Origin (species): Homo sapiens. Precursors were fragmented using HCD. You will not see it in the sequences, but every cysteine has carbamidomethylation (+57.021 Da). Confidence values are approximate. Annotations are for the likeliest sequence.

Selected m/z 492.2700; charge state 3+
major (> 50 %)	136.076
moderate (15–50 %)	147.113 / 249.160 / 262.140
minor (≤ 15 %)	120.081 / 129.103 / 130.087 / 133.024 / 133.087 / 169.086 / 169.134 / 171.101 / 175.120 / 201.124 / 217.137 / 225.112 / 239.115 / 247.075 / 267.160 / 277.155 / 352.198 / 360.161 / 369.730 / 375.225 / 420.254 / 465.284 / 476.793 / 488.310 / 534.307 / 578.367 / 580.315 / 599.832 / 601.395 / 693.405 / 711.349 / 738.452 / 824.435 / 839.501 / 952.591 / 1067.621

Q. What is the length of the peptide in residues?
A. Residues: 12.

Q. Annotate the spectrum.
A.
immonium Y: 136.076
a2: 249.160
y2: 262.140
y1: 147.113
y7: 839.501
internal-MD: 247.075
y6: 738.452
y1-H2O: 129.103
y5: 601.395
y4: 488.310
y9: 1067.621
y1-NH3: 130.087
b2: 277.155
y10(2+): 599.832
y3: 375.225
y6(2+): 369.730
internal-LTH: 352.198
internal-LMD: 360.161
y7(2+): 420.254
y9(2+): 534.307
y8(2+): 476.793
internal-LTHL: 465.284
y8: 952.591
internal-TH: 239.115

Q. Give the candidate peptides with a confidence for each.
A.
* YLMDLTHLILDK 0.99

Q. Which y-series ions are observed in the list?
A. y1, y2, y3, y4, y5, y6, y7, y8, y9 and y10.

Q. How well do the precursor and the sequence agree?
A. The error is -1.3 ppm, given a calculated m/z of 492.2707.